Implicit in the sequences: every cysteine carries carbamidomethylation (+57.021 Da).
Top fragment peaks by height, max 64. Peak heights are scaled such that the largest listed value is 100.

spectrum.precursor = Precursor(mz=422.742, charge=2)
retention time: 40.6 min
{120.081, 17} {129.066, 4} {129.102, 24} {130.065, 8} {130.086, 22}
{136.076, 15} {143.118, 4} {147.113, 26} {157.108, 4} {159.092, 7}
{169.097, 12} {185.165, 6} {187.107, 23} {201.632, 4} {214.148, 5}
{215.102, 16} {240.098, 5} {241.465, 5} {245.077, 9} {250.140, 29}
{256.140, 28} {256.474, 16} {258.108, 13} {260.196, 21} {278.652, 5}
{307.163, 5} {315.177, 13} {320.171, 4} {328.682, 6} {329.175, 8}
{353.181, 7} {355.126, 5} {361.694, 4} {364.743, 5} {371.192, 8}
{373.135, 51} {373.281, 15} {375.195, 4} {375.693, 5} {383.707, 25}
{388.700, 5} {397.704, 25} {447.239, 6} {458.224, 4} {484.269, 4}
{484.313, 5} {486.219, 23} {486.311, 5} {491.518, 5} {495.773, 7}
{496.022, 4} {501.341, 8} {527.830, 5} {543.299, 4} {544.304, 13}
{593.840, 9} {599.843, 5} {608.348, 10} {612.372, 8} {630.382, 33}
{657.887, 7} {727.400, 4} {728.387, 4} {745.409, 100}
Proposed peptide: VDEQILK [very high]
Modifications: none
Monoisotopic mass: 843.4702 Da
Bonds covered: 6 of 6
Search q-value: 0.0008
Source protein: Eukaryotic translation initiation factor 4 gamma 3 isoform X1 (LOC113495640, A0A7E5VPR5)
Protein positions: 1108-1114
Species: Trichoplusia ni
Residues whose order the peaks leave open: none
Annotated peaks: 129.102 -> y1-H2O | 130.086 -> y1-NH3 | 147.113 -> y1 | 187.107 -> a2 | 215.102 -> b2 | 260.196 -> y2 | 353.181 -> internal-EQI-H2O | 355.126 -> internal-DEQ-H2O | 371.192 -> internal-EQI | 373.135 -> internal-DEQ | 373.281 -> y3 | 484.313 -> y4-NH3 | 486.219 -> internal-DEQI | 501.341 -> y4 | 612.372 -> y5-H2O | 630.382 -> y5 | 727.400 -> y6-H2O | 728.387 -> y6-NH3 | 745.409 -> y6

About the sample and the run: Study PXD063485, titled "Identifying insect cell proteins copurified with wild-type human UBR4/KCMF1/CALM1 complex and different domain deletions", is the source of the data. The sample was obtained from Trichoplusia ni. Recorded for this sample: strain: High Five cells; material: purified recombinant human UBR4/KCMF1/CALM1 complex with copurified insect proteins; extract: HisTrap affinity and size-exclusion purification. For digestion, trypsin was used. Acquisition: HCD on Orbitrap Exploris 480.